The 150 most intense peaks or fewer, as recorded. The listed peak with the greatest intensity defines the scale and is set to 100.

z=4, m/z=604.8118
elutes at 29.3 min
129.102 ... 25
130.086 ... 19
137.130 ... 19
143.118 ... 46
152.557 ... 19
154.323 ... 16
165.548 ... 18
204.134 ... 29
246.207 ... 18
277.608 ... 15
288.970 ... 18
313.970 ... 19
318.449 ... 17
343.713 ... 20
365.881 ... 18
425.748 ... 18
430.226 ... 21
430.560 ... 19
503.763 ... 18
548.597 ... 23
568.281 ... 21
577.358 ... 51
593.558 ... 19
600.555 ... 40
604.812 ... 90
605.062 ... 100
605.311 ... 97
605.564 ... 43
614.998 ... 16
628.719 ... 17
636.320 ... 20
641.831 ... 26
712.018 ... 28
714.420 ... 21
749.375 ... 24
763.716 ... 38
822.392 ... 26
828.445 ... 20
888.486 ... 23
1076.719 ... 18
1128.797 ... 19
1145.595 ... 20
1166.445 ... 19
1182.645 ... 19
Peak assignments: y1-H2O (129.102), y1-NH3 (130.086), a1 (143.118), y2 (204.134), b7^2 (503.763), b12^3 (548.597), y14^3 (568.281), b4 (577.358), prec-NH3^4 (600.555), prec^4 (604.812), prec^4 isotope (605.062), prec^4 2nd isotope (605.311), prec^4 3rd isotope (605.564), b9^2 (636.320), y11^2 (641.831), b5 (714.420), y18^3 (749.375), b12^2 (822.392), y8 (888.486), y10 (1145.595)
Rank 1: (cam)-LLRHHYEQHQEDQARTLGK
Probability correct: 80%
Could also be: LLRH(cam)HYEQHQEDQARTLGK (prob. 5%)
Taxon: Trichoplusia ni | Neutral mass: 2415.218 Da

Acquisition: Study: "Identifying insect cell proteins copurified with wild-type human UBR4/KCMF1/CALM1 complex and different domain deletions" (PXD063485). Derived from Trichoplusia ni. Sample details: strain: High Five cells; material: purified recombinant human UBR4/KCMF1/CALM1 complex with copurified insect proteins; extract: HisTrap affinity and size-exclusion purification. The proteins were cleaved with trypsin. The instrument in this experiment was Orbitrap Exploris 480; ions were fragmented by HCD.